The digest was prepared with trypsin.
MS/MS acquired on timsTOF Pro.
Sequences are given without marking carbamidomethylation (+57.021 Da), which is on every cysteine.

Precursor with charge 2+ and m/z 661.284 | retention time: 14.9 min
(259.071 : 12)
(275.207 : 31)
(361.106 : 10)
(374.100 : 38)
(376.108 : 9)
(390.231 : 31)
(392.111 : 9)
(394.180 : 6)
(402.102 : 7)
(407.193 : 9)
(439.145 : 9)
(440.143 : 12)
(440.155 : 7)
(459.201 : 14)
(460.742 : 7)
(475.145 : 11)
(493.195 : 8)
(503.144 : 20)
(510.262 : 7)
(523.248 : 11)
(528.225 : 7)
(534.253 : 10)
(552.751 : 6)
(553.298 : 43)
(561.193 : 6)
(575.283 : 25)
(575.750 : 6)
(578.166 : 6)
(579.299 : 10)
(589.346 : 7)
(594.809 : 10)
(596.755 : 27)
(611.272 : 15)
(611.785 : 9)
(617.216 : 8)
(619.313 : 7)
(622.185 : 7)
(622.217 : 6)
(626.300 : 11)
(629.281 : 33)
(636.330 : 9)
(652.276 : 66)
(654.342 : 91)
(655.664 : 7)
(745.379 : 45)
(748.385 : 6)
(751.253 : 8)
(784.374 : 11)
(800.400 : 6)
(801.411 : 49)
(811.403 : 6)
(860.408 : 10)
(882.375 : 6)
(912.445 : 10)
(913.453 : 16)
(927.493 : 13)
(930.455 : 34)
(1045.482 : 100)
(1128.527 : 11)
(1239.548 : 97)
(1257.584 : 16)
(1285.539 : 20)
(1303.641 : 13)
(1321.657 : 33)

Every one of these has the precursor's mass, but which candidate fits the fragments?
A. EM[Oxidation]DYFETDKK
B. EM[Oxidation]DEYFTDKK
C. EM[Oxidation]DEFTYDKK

The answer is EM[Oxidation]DEFTYDKK, option C.

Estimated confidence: firm, 99%
Peaks accounted for: 1045.482 [y8], 654.342 [y5], 652.276 [prec-H2O²⁺], 801.411 [y6], 553.298 [y4], 374.100 [b3-H2O], 930.455 [y7], 629.281 [prec-CH4SO²⁺], 275.207 [y2], 390.231 [y3], 596.755 [y9²⁺], 503.144 [b4-H2O], 259.071 [b2-H2O], 523.248 [y8²⁺], 912.445 [y7-H2O], 392.111 [b3], 407.193 [YDK internal], 636.330 [y5-H2O], 493.195 [DEFT internal], 751.253 [b6-H2O]